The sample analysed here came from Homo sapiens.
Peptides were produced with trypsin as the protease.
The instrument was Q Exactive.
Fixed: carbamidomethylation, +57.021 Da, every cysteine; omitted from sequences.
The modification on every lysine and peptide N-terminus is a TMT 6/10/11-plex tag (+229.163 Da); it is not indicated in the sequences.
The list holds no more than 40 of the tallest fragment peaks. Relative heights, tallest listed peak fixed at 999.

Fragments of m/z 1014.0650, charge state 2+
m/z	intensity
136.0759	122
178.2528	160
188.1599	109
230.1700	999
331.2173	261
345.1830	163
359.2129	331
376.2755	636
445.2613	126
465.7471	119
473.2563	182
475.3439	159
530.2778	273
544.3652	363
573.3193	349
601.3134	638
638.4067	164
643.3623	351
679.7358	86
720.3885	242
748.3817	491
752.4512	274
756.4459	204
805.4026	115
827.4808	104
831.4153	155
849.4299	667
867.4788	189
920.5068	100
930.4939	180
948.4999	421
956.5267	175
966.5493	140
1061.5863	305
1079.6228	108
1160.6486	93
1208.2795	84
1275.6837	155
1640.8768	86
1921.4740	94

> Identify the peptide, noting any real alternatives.
ENGAFTVLVDNYVK, probability 0.99

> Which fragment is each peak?
y1 = 376.28, y2 = 475.34, y3 = 638.41, y4 = 752.45, y5 = 867.48, y6 = 966.55, y7 = 1079.62, b1 = 359.21, b2 = 473.26, b3 = 530.28, b4 = 601.31, b5 = 748.38, b6 = 849.43, b7 = 948.50, b8 = 1061.59, b9 = 1160.65, b10 = 1275.68, b6-H2O = 831.42, b7-H2O = 930.49, a1 = 331.22, a2 = 445.26, a4 = 573.32, a5 = 720.39, a7 = 920.51, imm. Y = 136.08, tag ion = 230.17

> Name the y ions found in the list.
y1, y2, y3, y4, y5, y6 and y7.

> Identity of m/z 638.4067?
Ion y3 is the peak at m/z 638.4067: the last 3 residues (YVK), charge 1+.